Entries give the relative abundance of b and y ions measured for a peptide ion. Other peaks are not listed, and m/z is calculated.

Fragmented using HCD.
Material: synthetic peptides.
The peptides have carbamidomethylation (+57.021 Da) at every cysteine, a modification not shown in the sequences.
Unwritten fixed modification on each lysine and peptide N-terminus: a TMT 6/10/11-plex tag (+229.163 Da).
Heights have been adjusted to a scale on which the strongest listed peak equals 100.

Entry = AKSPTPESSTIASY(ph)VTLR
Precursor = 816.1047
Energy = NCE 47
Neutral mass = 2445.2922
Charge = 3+
175.119,100 y1|288.203,22 y2|301.207,39 b1|
329.736,18 b2^2+|373.252,45 b3^2+|389.251,14 y3|
421.779,5 b4^2+|472.302,52 b5^2+|488.319,12 y4|
585.350,21 b7^2+|628.866,19 b8^2+|672.382,10 b9^2+|
722.906,10 b10^2+|731.349,5 y5|745.497,19 b3|
818.381,15 y6|889.418,25 y7|943.598,7 b5|
1002.502,7 y8|1277.614,5 y11
//

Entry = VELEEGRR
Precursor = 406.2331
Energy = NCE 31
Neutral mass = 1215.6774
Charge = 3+
166.114,2 y2^2+|175.119,47 y1|194.624,79 y3^2+|
259.146,64 y4^2+|323.667,6 y5^2+|329.239,21 b1|
380.209,41 y6^2+|388.242,12 y3|444.730,23 y7^2+|
458.281,100 b2|517.284,10 y4|521.790,17 b7^2+|
571.365,49 b3|700.408,41 b4|829.450,21 b5
//

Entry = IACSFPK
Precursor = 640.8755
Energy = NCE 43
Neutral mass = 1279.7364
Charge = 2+
343.254,44 b1|376.276,21 y1|414.291,24 b2|
473.328,100 y2|574.322,20 b3|620.397,9 y3|
661.354,24 b4|707.429,7 y4|808.422,12 b5|
867.460,5 y5|938.497,9 y6
//

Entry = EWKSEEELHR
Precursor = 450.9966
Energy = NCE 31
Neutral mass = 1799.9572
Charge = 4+
156.593,15 y2^2+|175.119,32 y1|213.135,21 y3^2+|
277.656,4 y4^2+|312.178,61 y2|342.177,3 y5^2+|
359.213,13 b1|425.262,54 y3|451.779,100 b3^2+|
495.295,63 b4^2+|542.956,3 b9^3+|545.292,6 b2|
554.305,43 y4|559.816,98 b5^2+|624.337,79 b6^2+|
628.843,3 y8^2+|683.347,32 y5|688.859,66 b7^2+|
721.883,2 y9^2+|745.401,8 b8^2+|812.390,8 y6|
899.422,8 y7
//

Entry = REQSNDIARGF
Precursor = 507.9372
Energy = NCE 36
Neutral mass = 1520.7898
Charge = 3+
166.086,9 y1|193.639,3 b1^2+|223.108,7 y2|
258.161,4 b2^2+|322.190,2 b3^2+|339.682,1 y6^2+|
365.706,2 b4^2+|379.209,4 y3|422.727,6 b5^2+|
450.246,32 y4|480.241,100 b6^2+|515.314,12 b2|
536.783,19 b7^2+|563.330,33 y5|572.301,16 b8^2+|
678.357,18 y6|730.405,1 b4|792.400,10 y7|
879.432,7 y8|959.474,3 b6|1007.490,3 y9|
1136.533,2 y10
//

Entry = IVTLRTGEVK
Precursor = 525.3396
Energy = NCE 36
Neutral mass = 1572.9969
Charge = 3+
238.176,4 y2^2+|343.254,49 b1|376.276,100 y1|
406.781,47 b5^2+|442.323,37 b2|457.305,5 b6^2+|
459.782,5 y6^2+|475.344,94 y2|485.816,5 b7^2+|
516.324,10 y7^2+|543.370,64 b3|550.337,58 b8^2+|
566.848,24 y8^2+|599.871,13 b9^2+|604.387,20 y3|
616.382,78 y9^2+|656.454,26 b4|661.408,51 y4|
762.456,51 y5
//

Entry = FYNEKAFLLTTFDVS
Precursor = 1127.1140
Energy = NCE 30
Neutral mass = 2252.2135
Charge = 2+
205.118,1 y2|377.239,4 b1|467.214,1 y4|
540.302,2 b2|654.345,1 b3|679.879,17 b7^2+|
735.924,3 y11^2+|736.421,31 b8^2+|783.387,4 b4|
792.963,42 b9^2+|843.487,29 b10^2+|894.011,16 b11^2+|
967.545,5 b12^2+|1025.058,100 b13^2+|1074.593,23 b14^2+|
1140.645,2 b5|1211.682,2 b6|1358.751,3 b7|
1471.835,3 b8|1584.919,2 b9
//

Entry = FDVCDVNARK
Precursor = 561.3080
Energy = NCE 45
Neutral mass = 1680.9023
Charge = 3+
266.692,2 y2^2+|302.211,4 y3^2+|359.232,4 y4^2+|
376.276,42 y1|377.239,13 b1|408.766,32 y5^2+|
466.280,2 y6^2+|492.266,100 b2|532.377,1 y2|
546.295,4 y7^2+|591.334,28 b3|595.829,7 y8^2+|
603.414,1 y3|653.343,2 y9^2+|717.457,2 y4|
751.365,8 b4|816.525,5 y5|866.392,46 b5|
965.460,3 b6|1079.503,3 b7|1091.583,6 y7|
1150.540,4 b8|1190.651,2 y8|1305.678,2 y9
//

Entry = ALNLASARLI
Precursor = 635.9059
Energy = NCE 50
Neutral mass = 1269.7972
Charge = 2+
245.186,8 y2|301.207,69 b1|401.287,5 y3|
414.291,35 b2|472.324,4 y4|513.817,2 b8^2+|
528.334,100 b3|559.356,4 y5|630.393,6 y6|
641.418,36 b4|712.456,16 b5|743.477,3 y7|
799.488,8 b6|857.520,5 y8|870.525,3 b7|
970.604,2 y9
//

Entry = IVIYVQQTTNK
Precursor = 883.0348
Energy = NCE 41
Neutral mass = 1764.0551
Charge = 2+
343.254,100 b1|376.276,25 y1|442.323,93 b2|
490.319,16 y2|555.407,62 b3|591.366,13 y3|
692.414,13 y4|718.470,36 b4|817.539,11 b5|
820.473,7 y5|945.597,6 b6|948.531,7 y6|
1047.600,4 y7|1073.656,2 b7|1210.663,3 y8|
1323.747,2 y9
//

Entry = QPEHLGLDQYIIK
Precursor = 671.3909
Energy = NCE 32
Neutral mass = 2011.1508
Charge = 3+
358.229,17 b1|361.195,80 b4^2+|376.276,57 y1|
417.737,25 b5^2+|446.248,74 b6^2+|489.360,97 y2|
502.790,21 b7^2+|560.303,100 b8^2+|584.324,35 b3|
602.444,73 y3|624.333,96 b9^2+|646.395,2 y9^2+|
705.864,54 b10^2+|714.924,3 y10^2+|721.383,41 b4|
762.406,20 b11^2+|765.507,50 y4|779.446,2 y11^2+|
818.948,5 b12^2+|827.972,6 y12^2+|834.467,12 b5|
891.489,6 b6|893.566,21 y5|1004.573,3 b7|
1008.593,24 y6|1119.600,8 b8|1121.677,5 y7|
1178.698,16 y8|1247.658,3 b9|1291.782,3 y9|
1410.721,2 b10
//